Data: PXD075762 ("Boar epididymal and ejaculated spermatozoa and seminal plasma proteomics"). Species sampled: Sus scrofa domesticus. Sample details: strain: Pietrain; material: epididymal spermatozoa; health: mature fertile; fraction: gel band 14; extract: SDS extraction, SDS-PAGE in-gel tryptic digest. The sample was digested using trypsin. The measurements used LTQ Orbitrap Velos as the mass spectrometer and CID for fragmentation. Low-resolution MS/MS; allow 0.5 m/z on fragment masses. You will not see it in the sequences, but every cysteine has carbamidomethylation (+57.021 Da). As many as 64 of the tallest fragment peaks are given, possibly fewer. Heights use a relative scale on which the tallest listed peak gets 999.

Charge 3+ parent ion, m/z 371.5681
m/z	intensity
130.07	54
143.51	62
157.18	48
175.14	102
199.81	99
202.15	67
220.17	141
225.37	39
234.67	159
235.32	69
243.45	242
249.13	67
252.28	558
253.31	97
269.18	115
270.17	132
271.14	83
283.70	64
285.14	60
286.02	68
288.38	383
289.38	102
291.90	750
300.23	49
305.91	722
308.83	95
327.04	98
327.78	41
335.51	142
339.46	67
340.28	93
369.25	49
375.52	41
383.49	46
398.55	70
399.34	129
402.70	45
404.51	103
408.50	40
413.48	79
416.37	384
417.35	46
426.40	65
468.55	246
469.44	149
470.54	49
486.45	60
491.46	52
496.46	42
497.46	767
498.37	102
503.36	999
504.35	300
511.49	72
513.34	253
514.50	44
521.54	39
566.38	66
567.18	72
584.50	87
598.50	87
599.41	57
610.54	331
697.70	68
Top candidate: LRVGALSQLR, very high
Chemical formula: C48H89N17O13
Share of listed intensity explained: 54%
Backbone bonds with an ion: 6 of 9
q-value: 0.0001
Order not fixed by the main ion series: L1-G4
Peak labels:
y1 +R	175.14
y2 +L	288.38
y3 +Q	416.37
y4 +S	503.36
y5++ +L	308.83
b4	426.40
b5 +A	497.46
b6 +L	610.54
b6++	305.91
y1-H2O	157.18
y3-NH3	399.34
y5-H2O	598.50
b7-H2O++	340.28
b8-H2O++	404.51
b2-H2O or y4++	252.28
y3 13C	417.35
b5 13C	498.37
y4 13C	504.35